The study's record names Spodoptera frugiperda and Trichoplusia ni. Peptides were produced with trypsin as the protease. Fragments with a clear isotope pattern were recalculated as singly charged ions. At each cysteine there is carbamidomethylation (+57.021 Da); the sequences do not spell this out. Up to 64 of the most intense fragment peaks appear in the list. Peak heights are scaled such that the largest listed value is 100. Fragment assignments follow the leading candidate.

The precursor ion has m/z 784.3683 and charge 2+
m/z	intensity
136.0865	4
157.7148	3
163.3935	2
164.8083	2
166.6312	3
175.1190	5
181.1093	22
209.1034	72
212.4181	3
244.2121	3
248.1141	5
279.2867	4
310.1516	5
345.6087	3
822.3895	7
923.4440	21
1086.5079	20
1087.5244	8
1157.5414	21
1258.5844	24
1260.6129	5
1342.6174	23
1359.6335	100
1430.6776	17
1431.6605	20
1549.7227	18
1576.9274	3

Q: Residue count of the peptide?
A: The peptide is 13 residues long.

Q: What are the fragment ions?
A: 175.1190 (y1+); 181.1093 (a2+); 209.1034 (b2+); 310.1516 (b3+); 822.3895 (y6+); 923.4440 (y7+); 1086.5079 (y8+); 1157.5414 (y9+); 1258.5844 (y10+); 1342.6174 (y11-NH3+); 1359.6335 (y11+); 1430.6776 (y12+)

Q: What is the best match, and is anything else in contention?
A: HATTAYTSHEFFR
Probability correct: 99%

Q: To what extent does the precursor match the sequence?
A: The m/z calculates to 784.3680, so the error is +0.3 ppm.

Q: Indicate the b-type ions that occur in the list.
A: b2 and b3.

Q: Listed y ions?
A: y1, y6, y7, y8, y9, y10, y11 and y12.

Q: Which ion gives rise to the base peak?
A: m/z 1359.6335, ion y11+, the last 11 residues (TTAYTSHEFFR), charge 1+.